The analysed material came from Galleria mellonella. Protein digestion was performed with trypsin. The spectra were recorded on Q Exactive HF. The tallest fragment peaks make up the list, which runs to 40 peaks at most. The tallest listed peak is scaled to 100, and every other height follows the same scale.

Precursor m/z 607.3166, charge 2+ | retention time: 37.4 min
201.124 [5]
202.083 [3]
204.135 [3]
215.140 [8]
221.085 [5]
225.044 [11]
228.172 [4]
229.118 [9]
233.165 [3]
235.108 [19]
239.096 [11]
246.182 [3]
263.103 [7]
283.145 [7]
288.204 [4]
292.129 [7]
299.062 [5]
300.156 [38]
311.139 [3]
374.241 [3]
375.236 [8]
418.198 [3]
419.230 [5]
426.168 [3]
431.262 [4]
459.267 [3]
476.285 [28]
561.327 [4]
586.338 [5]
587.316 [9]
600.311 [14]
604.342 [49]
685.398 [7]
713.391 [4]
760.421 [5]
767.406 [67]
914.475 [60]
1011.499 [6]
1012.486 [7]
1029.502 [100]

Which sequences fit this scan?
ALDFYQTSLR (high)

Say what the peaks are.
1029.502 = y8, 767.406 = y6, 914.475 = y7, 604.342 = y5, 300.156 = b3, 476.285 = y4, 235.108 = int DF-CO, 229.118 = int LD, 587.316 = y5-NH3, 375.236 = y3, 263.103 = int DF, 292.129 = int YQ, 283.145 = int FY-CO, 1011.499 = y8-H2O, 586.338 = y5-H2O, 201.124 = int SL, 288.204 = y2, 311.139 = int FY, 426.168 = int DFY

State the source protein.
Arylphorin (LOC113516268, Q24995), residues 417 to 426; number of other genes with the same peptide: 1.

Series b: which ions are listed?
b3.

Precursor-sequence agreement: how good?
Theoretical m/z = 607.3142, thus error = +3.9 ppm.